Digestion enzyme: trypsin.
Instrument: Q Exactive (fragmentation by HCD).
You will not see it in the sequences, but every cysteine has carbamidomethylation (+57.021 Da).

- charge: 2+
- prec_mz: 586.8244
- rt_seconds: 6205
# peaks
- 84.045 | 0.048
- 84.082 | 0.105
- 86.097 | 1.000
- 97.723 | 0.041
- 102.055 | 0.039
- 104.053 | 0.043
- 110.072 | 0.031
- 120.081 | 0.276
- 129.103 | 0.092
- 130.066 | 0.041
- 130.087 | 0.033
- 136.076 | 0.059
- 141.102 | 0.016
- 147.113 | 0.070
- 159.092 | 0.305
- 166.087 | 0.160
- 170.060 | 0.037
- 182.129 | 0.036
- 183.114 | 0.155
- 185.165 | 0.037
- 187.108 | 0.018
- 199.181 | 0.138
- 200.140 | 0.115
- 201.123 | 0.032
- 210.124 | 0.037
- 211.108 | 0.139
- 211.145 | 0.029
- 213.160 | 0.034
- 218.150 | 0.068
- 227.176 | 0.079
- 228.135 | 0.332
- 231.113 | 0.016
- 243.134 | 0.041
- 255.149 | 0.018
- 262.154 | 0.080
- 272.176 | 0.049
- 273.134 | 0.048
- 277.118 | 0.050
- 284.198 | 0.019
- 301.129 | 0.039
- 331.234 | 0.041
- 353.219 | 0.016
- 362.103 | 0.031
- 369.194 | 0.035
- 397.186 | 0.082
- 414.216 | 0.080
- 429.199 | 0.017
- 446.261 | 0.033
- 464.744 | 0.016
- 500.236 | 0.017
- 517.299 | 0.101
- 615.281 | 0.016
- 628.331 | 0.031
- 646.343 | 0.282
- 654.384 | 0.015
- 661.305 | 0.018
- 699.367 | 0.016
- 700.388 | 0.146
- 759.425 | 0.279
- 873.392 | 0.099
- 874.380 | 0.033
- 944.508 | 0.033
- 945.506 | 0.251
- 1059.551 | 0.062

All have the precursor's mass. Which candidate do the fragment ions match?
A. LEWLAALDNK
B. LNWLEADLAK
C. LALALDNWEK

Choice B (LNWLEADLAK). For the b and y ions, the match counts are 3 for A, 11 for B and 2 for C.

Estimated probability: 99%
Peak labels: 147.113 = y1 | 218.150 = y2 | 331.234 = y3 | 446.261 = y4 | 517.299 = y5 | 646.343 = y6 | 759.425 = y7 | 945.506 = y8 | 1059.551 = y9 | 228.135 = b2 | 414.216 = b3 | 129.103 = y1-18 | 130.087 = y1-17 | 201.123 = y2-17 | 628.331 = y6-18 | 464.744 = y8-17(2+) | 210.124 = b2-18 | 211.108 = b2-17 | 397.186 = b3-17 | 200.140 = a2 | 243.134 = LE internal | 273.134 = NW-28 internal | 301.129 = NW internal | 429.199 = LEAD internal | 84.045 = imm. E-18 | 84.082 = imm. K-17 | 86.097 = imm. L/I | 102.055 = imm. E | 159.092 = imm. W